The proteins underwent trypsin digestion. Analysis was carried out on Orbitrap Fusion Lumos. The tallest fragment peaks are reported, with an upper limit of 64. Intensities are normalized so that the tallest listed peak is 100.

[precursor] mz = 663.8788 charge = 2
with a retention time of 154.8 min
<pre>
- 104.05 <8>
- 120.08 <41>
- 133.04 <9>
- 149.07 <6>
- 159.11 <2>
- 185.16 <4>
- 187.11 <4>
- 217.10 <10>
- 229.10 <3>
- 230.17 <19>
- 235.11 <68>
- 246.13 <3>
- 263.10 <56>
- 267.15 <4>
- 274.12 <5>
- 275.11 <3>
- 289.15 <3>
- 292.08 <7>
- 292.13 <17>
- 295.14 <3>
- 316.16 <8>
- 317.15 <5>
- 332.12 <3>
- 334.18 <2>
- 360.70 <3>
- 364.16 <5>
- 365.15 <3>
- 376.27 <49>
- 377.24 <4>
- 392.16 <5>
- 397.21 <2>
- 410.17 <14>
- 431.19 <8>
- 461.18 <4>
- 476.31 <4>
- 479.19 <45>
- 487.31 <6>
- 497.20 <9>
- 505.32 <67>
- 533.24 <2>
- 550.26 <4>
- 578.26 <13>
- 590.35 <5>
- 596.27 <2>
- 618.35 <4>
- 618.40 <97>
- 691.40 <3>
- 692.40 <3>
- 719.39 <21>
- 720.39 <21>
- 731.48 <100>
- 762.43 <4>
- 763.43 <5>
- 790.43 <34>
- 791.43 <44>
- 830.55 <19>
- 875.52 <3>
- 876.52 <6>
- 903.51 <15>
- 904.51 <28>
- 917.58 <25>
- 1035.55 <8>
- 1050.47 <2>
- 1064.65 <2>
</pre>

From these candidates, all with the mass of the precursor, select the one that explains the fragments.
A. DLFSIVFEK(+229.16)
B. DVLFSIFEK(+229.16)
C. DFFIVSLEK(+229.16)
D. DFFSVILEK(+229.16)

Which one? D, DFFSVILEK(+229.16). The number of matched b and y ions is 2 for A, 2 for B, 7 for C and 11 for D.

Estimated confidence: high
What each peak is:
120.08 imm F
159.11 int(SV-CO)
187.11 int(SV)
230.17 intact tag
235.11 a2
263.10 b2
267.15 int(FF-CO)
295.14 int(FF)
316.16 int(FSV-H2O)
334.18 int(FSV)
376.27 y1
392.16 b3-H2O
410.17 b3
479.19 b4-H2O
487.31 y2-H2O
497.20 b4
505.32 y2
578.26 b5-H2O
596.27 b5
618.40 y3
731.48 y4
830.55 y5
917.58 y6
1064.65 y7